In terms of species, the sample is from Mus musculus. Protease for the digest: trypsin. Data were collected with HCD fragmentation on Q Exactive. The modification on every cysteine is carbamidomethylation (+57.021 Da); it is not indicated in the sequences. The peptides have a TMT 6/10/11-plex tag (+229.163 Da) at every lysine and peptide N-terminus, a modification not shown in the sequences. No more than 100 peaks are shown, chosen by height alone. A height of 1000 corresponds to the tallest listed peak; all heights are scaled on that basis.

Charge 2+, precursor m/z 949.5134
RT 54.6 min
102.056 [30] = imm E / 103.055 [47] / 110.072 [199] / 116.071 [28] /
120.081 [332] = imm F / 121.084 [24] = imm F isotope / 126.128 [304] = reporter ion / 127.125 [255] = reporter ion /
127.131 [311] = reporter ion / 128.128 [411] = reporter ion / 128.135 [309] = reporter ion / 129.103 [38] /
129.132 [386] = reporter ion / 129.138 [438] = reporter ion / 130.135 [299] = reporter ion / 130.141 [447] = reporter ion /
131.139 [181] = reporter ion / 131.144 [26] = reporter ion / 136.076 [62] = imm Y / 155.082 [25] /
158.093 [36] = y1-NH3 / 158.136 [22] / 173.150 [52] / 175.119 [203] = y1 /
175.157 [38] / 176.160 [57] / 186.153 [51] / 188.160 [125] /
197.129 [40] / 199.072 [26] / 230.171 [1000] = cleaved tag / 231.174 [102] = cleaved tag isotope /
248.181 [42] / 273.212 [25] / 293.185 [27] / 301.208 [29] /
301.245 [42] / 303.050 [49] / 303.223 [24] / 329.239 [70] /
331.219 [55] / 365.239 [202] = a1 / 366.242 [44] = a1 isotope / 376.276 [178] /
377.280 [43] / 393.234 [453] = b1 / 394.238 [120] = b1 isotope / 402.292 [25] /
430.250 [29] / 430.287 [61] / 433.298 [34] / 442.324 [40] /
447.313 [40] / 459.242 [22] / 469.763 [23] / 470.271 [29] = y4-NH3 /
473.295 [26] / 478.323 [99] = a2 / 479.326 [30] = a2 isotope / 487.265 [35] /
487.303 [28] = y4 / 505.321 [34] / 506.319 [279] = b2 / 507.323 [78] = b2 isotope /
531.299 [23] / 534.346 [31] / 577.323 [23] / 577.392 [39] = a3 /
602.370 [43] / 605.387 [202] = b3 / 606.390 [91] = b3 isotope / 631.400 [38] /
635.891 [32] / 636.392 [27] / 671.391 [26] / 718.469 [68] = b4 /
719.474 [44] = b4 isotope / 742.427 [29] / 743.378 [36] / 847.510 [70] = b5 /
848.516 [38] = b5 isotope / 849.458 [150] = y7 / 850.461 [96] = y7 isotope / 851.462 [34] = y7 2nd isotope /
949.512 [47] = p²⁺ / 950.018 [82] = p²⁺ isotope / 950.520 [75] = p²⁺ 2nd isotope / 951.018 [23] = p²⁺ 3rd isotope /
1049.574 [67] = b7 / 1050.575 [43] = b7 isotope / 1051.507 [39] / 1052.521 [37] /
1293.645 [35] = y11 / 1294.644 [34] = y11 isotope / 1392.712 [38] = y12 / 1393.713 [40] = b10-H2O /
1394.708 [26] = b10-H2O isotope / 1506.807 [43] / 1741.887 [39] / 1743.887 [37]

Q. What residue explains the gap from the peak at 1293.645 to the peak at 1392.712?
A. The distance between the peaks is 99.067, which fits the residue mass of valine (V), 99.068.

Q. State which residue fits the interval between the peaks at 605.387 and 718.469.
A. For a gap of 113.082, the match is leucine or isoleucine (L/I), with residue mass 113.084.

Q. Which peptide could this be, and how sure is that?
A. YIVLESDFTNNVVR (prob. 99%)

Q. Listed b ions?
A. b1, b2, b3, b4, b5 and b7.

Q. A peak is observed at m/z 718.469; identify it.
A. At m/z 718.469: b4, corresponding to the first 4 residues (YIVL), charge 1+.

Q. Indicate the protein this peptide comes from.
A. Lysyl oxidase homolog 1 (Loxl1, P97873), residues 574 to 587.